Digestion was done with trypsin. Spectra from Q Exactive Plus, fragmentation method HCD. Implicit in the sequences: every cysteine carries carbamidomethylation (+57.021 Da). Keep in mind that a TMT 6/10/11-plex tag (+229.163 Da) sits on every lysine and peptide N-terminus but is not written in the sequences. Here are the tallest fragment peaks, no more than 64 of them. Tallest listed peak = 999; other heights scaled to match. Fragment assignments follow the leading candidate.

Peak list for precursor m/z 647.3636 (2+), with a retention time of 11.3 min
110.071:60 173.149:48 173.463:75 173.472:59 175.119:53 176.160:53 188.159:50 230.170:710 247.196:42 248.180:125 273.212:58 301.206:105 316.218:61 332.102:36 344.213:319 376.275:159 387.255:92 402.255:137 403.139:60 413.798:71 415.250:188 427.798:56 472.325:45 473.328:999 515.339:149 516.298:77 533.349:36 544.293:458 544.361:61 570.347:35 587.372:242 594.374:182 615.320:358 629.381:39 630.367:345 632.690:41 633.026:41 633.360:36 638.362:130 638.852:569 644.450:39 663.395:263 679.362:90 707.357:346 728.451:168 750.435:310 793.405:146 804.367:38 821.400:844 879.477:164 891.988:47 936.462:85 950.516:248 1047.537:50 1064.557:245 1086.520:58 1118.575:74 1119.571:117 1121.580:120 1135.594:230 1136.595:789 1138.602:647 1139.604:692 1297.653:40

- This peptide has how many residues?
  It has 7 residues.

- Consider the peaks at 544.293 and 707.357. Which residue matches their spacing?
  With a residue mass of 163.063, tyrosine (Y) matches the gap of 163.064.

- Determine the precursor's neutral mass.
  It is 1292.713 Da, since (m/z − 1.00728) × 2 gives that value.

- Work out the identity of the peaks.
  473.328: y_2; 821.400: b_5; 230.170: intact tag; 638.852: parent-NH3^2+; 544.293: b_3; 707.357: b_4; 344.213: b_1; 750.435: y_4; 950.516: y_6; 587.372: y_3; 415.250: b_2; 879.477: y_5; 376.275: y_1; 793.405: a_5; 638.362: parent-H2O^2+; 387.255: a_2; 679.362: a_4; 516.298: a_3; 316.218: a_1; 804.367: b_5-NH3; 570.347: y_3-NH3

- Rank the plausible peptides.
  NAEYNPK - 99%

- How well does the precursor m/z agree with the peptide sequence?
  Compared with the calculated m/z (647.3638), the error amounts to -0.3 ppm.

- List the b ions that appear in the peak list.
  b1, b2, b3, b4 and b5.